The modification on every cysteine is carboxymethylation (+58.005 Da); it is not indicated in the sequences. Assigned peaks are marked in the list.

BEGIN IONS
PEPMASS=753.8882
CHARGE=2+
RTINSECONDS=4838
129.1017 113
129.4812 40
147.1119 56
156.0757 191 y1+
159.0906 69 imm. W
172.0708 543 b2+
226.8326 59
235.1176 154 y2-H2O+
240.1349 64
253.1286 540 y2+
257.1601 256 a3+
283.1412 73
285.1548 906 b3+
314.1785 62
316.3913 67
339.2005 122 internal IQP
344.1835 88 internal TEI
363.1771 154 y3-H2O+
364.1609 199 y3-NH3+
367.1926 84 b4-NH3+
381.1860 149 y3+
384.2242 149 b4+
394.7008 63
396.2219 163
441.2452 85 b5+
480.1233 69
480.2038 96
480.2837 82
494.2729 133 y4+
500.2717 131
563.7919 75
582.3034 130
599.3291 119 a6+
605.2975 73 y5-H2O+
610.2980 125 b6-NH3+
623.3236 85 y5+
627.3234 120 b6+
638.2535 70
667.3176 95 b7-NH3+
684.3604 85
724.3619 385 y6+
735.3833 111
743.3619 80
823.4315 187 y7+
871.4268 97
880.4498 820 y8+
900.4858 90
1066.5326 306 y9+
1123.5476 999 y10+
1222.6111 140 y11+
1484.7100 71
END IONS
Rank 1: GNIVGWGVTEIQPH
Assignment confidence: 99%
Other contenders: none
PTMs: none
Calculated mass: 1505.7627 Da
Backbone bonds with an ion: 12 of 13
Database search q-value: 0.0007
Protein match: Pentraxin-related protein PTX3 (PTX3, P26022)
Location: 361-374
Specificity: one end was not made by the enzyme
Order taken from the database: G1-N2

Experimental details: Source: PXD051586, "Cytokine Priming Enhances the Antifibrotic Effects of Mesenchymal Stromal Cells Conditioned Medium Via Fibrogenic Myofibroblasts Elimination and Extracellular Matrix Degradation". In terms of species, the sample is from Homo sapiens. Recorded for this sample: strain: adipose-derived mesenchymal stromal cells; material: conditioned medium; treatment: none (resting); extract: proteins retained on 3 kDa filter. The enzyme used for digestion was trypsin. Instrument: Orbitrap Fusion.